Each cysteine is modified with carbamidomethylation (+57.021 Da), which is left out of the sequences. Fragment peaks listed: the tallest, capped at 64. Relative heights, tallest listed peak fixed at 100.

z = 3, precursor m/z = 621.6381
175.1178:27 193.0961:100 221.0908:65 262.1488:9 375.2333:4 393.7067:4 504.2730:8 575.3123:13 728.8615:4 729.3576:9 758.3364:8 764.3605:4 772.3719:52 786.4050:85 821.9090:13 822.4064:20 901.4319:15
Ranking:
- GYVSANQNKDPNAEISR (prob. 0.99)
Modifications: none
Calculated monoisotopic mass: 1861.8919 Da
Matched intensity: 95%
Bonds covered: 10 of 16
Observed mass: 1861.892 Da
Order not shown by the fragments: G1-Y2, A5-K9, P11-N12
Annotation: 175.1178: y1; 262.1488: y2; 375.2333: y3; 504.2730: y4; 575.3123: y5; 786.4050: y7; 393.7067: y7^2; 901.4319: y8; 728.8615: y13^2; 772.3719: y14^2; 821.9090: y15^2; 221.0908: b2; 193.0961: a2; 822.4064: y15^2 M+1

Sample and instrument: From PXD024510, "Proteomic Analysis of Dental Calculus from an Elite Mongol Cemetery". Conditions of this sample: organism: Homo sapiens; material: dental calculus (archaeological); extract: SP3 protein extraction, trypsin digest. Proteins were digested with trypsin. What were the spectra measured on? Q Exactive.